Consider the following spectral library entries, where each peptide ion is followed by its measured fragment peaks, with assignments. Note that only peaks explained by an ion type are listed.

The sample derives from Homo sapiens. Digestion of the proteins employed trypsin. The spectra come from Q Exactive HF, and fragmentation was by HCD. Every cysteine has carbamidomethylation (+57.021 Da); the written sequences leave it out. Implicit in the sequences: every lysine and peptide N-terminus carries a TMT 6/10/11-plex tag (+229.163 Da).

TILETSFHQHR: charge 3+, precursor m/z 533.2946
110.0716 999 H immonium
120.0810 306 F immonium
158.0925 82 y1-NH3
175.1190 484 y1
230.1703 504 cleaved tag
266.1247 81 internal HQ
289.1512 63 y4(2+)
312.1777 105 y2
331.2174 189 b1
416.3069 78 a2
440.2365 150 y3
444.3017 341 b2
557.3864 245 b3
577.2955 128 y4
686.4288 186 b4
724.3643 56 y5
811.3951 58 y6
856.4984 55 b6-H2O
Match probability: 0.99

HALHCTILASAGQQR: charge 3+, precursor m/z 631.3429
110.0716 999 H immonium
133.0431 117 C(cam) immonium
158.0925 50 y1-NH3
175.1190 152 y1
230.1702 123 cleaved tag
286.1510 91 y2-NH3
339.2341 42 a1
344.7083 309 b4(2+)
367.2289 199 b1
410.2711 56 a2
424.7235 134 b5(2+)
438.2661 549 b2
466.2423 180 b6-H2O(2+)
475.2475 53 b6(2+)
488.2575 84 y4
523.3555 93 a3
551.3505 825 b3
559.2946 65 y5
646.3268 204 y6
660.4146 96 a4
688.4091 175 b4
717.3638 381 y7
830.4478 341 y8
943.5318 113 y9
1044.5792 97 y10
1204.6110 47 y11
Match probability: 0.99

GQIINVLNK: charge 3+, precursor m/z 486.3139
228.1341 71 internal IN
230.1703 645 cleaved tag
287.1914 153 b1
376.2757 320 y1
387.2551 194 a2
415.2500 943 b2
473.2924 116 y2-NH3
490.3186 716 y2
500.3394 371 a3
528.3344 999 b3
603.4037 406 y3
613.4230 72 a4
641.4185 335 b4
702.4717 48 y4
727.4650 80 a5
755.4613 570 b5
816.5114 41 y5
Match probability: 0.99

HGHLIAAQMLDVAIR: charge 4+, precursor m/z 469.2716
110.0716 751 H immonium
157.1336 164 internal IA-CO
158.0925 123 y1-NH3
175.1190 414 y1
185.1286 107 internal IA
187.1078 194 internal DV-CO
215.1027 170 internal DV
230.1704 418 cleaved tag
271.1764 138 y2-NH3
281.1584 999 b3(2+)
286.1397 113 internal DVA
288.2028 84 y2
337.7003 949 b4(2+)
342.2136 93 y3-NH3
359.2400 259 y3
394.2427 489 b5(2+)
424.2503 90 b2
429.7611 647 b6(2+)
458.3086 527 y4
465.2798 163 b7(2+)
533.3147 83 a3
561.3099 608 b3
573.3358 533 y5
674.3934 230 b4
686.4200 138 y6
Match probability: 0.99